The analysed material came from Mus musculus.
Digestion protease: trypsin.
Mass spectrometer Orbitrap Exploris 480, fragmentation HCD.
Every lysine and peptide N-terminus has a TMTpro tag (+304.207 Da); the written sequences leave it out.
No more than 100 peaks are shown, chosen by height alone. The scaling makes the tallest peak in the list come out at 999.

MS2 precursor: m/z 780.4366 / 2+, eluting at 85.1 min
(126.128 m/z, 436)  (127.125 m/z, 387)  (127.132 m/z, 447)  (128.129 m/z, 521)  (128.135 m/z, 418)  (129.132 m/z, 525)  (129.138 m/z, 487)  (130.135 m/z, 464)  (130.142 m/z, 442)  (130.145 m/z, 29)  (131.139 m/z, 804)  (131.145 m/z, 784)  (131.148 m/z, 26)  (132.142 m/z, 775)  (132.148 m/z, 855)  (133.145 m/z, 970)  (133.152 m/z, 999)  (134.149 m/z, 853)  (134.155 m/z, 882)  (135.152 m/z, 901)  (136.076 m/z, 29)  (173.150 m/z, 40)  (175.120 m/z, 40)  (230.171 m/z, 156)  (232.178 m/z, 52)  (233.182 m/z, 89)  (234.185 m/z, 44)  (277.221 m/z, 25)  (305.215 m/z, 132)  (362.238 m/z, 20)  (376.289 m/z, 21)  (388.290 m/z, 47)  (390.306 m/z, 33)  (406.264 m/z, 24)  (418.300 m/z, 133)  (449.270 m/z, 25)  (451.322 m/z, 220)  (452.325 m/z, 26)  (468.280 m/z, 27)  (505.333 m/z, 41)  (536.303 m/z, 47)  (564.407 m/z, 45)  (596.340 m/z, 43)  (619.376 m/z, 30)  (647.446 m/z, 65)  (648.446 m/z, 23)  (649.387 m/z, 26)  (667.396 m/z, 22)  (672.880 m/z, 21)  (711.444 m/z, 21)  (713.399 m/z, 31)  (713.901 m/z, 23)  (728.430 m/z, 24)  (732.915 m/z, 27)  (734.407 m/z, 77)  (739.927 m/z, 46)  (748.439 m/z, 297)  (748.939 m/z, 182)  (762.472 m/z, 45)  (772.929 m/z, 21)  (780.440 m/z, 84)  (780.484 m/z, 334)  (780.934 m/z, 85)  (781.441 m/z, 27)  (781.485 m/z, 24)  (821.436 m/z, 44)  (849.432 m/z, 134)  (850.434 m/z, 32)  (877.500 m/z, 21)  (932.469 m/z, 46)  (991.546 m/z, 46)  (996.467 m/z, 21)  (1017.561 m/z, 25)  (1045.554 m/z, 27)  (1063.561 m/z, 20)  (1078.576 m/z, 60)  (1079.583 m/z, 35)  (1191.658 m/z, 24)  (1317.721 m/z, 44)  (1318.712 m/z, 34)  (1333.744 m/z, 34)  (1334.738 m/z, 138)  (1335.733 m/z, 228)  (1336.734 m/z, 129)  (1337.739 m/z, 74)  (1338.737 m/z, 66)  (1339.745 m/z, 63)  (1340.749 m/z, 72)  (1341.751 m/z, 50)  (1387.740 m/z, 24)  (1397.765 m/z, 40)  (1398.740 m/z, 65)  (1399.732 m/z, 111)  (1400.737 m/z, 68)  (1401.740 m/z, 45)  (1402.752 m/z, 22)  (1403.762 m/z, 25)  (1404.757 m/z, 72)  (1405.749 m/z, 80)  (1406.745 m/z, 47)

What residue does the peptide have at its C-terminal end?
That is lysine (K).

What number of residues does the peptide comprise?
A total of 8 residues.

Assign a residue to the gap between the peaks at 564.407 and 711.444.
Between the peaks lies a gap of 147.037, matching methionine (M) with oxidation, for which the residue mass is 147.035.

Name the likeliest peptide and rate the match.
LSNDDM(ox)LK
Posterior probability: 99%
Alternatives: n/a

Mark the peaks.
reporter = 126.128; reporter = 127.125; reporter = 127.132; reporter = 128.129; reporter = 128.135; reporter = 129.132; reporter = 129.138; reporter = 130.135; reporter = 130.142; reporter = 130.145; reporter = 131.139; reporter = 131.145; reporter = 131.148; reporter = 132.142; reporter = 132.148; reporter = 133.145; reporter = 133.152; reporter = 134.149; reporter = 134.155; reporter = 135.152; cleaved tag = 305.215; a1 = 390.306; b1 = 418.300; y1 = 451.322; y1 M+1 = 452.325; b2 = 505.333; y2 = 564.407; b3 = 619.376; y3-CH4SO = 647.446; y3-CH4SO M+1 = 648.446; y3 = 711.444; b4 = 734.407; precursor-CH4SO++ = 748.439; precursor-CH4SO++ M+1 = 748.939; y4-CH4SO = 762.472; precursor++ = 780.440; a5 = 821.436; b5 = 849.432; b5 M+1 = 850.434; y5-CH4SO = 877.500; b6-CH4SO = 932.469; y6-CH4SO = 991.546; b6 = 996.467; b7-CH4SO = 1045.554; y7-CH4SO = 1078.576; y7-CH4SO M+1 = 1079.583